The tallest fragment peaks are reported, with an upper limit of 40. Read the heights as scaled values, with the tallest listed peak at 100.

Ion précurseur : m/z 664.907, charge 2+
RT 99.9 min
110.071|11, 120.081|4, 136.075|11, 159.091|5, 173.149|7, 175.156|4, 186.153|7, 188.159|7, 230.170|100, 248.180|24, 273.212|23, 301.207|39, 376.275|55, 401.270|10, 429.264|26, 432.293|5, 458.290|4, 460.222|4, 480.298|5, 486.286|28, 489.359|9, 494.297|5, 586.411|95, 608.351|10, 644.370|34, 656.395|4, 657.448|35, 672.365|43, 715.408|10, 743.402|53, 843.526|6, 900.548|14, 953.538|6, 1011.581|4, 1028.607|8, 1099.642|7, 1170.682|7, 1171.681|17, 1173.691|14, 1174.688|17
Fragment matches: {"376.275": "y1 +K(tmt)", "489.359": "y2 +L", "586.411": "y3 +P", "657.448": "y4 +A", "843.526": "y5 +W", "900.548": "y6 +G", "1028.607": "y7 +Q", "301.207": "b1 +(tmt)-A", "429.264": "b2 +Q", "486.286": "b3 +G", "672.365": "b4 +W", "743.402": "b5 +A", "953.538": "b7 +PL", "1011.581": "y7-NH3", "273.212": "a1", "401.270": "a2", "458.290": "a3", "644.370": "a4", "715.408": "a5", "656.395": "prec-NH3++", "159.091": "immonium W", "230.170": "whole tag"}
Sequence: (tmt)-AQGWAPLK(tmt) (confidence 99%)
PTMs: a TMT 6/10/11-plex tag on the N-terminus and a TMT 6/10/11-plex tag on K8 | Formula: C57[13C]8H103N13[15N]2O14 | Monoisotopic mass: 1327.8018 Da | Source protein: Copine-1 (Cpne1, Q8C166) | Residues: 514-521 | Protein's organism: Mus musculus | Measured neutral mass: 1327.799 Da

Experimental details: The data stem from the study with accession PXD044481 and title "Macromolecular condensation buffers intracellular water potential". The origin of the sample is Mus musculus. Digest: trypsin. MS instrument: Q Exactive | fragmentation: HCD.